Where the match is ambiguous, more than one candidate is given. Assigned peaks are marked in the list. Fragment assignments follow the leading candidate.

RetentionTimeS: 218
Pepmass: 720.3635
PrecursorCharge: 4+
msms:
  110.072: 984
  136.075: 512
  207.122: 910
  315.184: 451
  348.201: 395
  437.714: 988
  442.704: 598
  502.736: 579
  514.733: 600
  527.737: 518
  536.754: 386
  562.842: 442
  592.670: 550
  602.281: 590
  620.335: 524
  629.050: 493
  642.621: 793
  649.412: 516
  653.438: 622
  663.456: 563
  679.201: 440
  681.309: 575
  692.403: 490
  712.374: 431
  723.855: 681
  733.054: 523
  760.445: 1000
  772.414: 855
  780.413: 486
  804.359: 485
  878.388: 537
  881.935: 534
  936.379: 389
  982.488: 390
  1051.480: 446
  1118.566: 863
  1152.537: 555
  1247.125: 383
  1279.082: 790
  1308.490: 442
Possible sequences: no reliable match

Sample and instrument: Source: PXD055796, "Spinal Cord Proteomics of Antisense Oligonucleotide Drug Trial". The sample was taken from Homo sapiens. Sample conditions: run type: fraction series; material: spinal cord tissue; extract: high-pH reversed-phase peptide fraction; fraction: 43. The digest was prepared with trypsin. The instrument in this experiment was Orbitrap Astral; ions were fragmented by HCD.